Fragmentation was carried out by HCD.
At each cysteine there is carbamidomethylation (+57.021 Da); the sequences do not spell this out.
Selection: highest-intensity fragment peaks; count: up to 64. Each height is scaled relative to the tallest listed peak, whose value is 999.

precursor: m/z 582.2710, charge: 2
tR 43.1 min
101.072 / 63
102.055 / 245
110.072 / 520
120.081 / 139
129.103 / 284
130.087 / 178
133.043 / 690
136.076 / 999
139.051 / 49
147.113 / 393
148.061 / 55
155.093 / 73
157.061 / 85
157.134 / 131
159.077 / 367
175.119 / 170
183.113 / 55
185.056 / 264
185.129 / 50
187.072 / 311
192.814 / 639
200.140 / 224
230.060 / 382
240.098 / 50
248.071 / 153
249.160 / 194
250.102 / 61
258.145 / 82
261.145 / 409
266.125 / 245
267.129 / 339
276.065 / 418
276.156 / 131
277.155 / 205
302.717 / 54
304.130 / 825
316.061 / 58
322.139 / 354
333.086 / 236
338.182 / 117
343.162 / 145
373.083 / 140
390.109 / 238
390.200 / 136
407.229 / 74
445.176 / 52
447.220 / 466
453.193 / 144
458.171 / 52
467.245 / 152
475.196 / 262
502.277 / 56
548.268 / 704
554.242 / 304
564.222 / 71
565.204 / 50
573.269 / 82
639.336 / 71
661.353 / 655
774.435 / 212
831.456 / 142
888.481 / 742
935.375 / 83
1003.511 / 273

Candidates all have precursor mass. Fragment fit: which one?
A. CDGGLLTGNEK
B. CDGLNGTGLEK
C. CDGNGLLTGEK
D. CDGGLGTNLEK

A
Ion matches (b and y): 13 for A, 7 for B, 7 for C and 10 for D.

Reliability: firm
Peak assignments:
mz,ion
888.481,y9
548.268,y5
133.043,a1
661.353,y6
447.220,y4
276.065,b2
147.113,y1
159.077,internal TG
129.103,y1-H2O
1003.511,y10
266.125,y5-NH3 2+
102.055,imm. E
390.109,b4
333.086,b3
774.435,y7
130.087,y1-NH3
248.071,a2
343.162,internal DGGL
831.456,y8
390.200,y3
276.156,y2
258.145,y2-H2O
573.269,precursor-H2O 2+
407.229,y8-H2O 2+